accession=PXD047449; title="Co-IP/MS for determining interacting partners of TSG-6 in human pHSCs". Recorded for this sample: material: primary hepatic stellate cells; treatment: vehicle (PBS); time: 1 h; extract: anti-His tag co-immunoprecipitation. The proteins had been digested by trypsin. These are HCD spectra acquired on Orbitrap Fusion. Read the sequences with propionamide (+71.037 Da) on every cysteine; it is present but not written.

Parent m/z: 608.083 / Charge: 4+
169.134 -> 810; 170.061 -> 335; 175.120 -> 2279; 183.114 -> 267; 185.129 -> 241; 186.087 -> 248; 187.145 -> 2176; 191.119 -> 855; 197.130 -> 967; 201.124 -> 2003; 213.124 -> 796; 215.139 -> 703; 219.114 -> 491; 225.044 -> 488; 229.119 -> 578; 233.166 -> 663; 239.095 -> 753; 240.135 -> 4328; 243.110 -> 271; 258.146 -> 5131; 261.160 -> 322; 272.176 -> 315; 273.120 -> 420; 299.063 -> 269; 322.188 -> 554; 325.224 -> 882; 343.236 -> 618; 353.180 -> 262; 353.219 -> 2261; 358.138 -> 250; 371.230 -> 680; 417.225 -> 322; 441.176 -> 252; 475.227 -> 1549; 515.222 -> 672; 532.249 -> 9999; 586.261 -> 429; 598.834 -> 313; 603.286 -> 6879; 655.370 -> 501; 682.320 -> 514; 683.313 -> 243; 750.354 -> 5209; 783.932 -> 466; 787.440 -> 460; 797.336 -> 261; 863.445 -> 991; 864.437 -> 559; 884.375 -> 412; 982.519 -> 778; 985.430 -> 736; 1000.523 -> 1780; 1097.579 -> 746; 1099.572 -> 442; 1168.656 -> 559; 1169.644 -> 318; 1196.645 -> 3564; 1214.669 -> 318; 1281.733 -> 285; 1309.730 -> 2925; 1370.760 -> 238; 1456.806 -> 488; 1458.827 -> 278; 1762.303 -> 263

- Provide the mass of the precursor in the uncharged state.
  In daltons, 2428.303, from (m/z − 1.00728) × 4.

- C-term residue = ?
  Residue: arginine (R).

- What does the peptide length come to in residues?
  23 amino acid residues.

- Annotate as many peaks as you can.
  175.120 is y1, 475.227 is y4, 532.249 is y5, 603.286 is y6, 750.354 is y7, 863.445 is y8, 258.146 is b3, 371.230 is b4, 783.932 is b15^2+, 273.120 is y2-NH3, 515.222 is y5-NH3, 586.261 is y6-NH3, 240.135 is b3-H2O, 353.219 is b4-H2O, 343.236 is a4, 169.134 is internal-PV-CO, 183.114 is internal-VT-H2O, 186.087 is internal-GQ, 187.145 is internal-TI-CO, 191.119 is internal-FA-CO, 197.130 is internal-PV, 201.124 is internal-VT, 215.139 is internal-TI, 219.114 is internal-FA, 233.166 is internal-IF-CO, 243.110 is internal-GGQ, 261.160 is internal-IF, 358.138 is internal-GGQD, 417.225 is internal-PYR

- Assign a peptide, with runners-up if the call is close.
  {"GVTIPYRPKPSSSPVIFAGGQDR": "confident"}

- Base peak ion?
  m/z 532.249 represents y5, namely the last 5 residues (GGQDR), charge 1+.

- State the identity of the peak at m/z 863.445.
  That peak, m/z 863.445, is y8: the last 8 residues (IFAGGQDR), charge 1+.